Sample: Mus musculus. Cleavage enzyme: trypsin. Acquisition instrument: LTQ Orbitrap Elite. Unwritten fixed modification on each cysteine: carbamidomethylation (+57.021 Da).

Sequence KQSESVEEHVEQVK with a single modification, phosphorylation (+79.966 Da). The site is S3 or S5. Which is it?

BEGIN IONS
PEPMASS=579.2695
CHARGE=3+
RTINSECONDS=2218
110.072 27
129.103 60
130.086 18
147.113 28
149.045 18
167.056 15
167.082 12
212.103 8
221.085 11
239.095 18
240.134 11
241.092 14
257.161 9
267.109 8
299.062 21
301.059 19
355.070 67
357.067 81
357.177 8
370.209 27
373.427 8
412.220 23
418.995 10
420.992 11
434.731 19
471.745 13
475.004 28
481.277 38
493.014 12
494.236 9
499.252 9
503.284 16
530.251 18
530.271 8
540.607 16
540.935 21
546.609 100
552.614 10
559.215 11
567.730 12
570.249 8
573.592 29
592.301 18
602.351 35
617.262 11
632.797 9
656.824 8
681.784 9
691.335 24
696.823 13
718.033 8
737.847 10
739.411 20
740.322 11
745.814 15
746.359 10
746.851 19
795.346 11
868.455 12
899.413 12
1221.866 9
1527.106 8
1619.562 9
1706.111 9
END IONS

The ion evidence from y(10)²⁺ at 592.301 and y(11)²⁺ at 656.824 matches a modified S3 and not a modification on S5. S3 is the modified position, so the peptide reads KQS[Phospho]ESVEEHVEQVK.

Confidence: 98%
Peak labels:
147.113: y(1)
503.284: y(4)
602.351: y(5)
739.411: y(6)
370.209: y(6)²⁺
868.455: y(7)
434.731: y(7)²⁺
499.252: y(8)²⁺
592.301: y(10)²⁺
656.824: y(11)²⁺
740.322: y(12)²⁺
257.161: b(2)
567.730: b(9)²⁺
617.262: b(10)²⁺
681.784: b(11)²⁺
745.814: b(12)²⁺
795.346: b(13)²⁺
129.103: y(1)-H2O
130.086: y(1)-NH3
691.335: y(12)-H3PO4²⁺
240.134: b(2)-NH3
899.413: b(8)-H3PO4
559.215: b(9)-NH3²⁺
632.797: b(11)-H3PO4²⁺
696.823: b(12)-H3PO4²⁺
746.359: b(13)-H3PO4²⁺
546.609: precursor-H3PO4³⁺
573.592: precursor-NH3³⁺
267.109: int EH
357.177: int VEQ
494.236: int HVEQ
110.072: Imm-H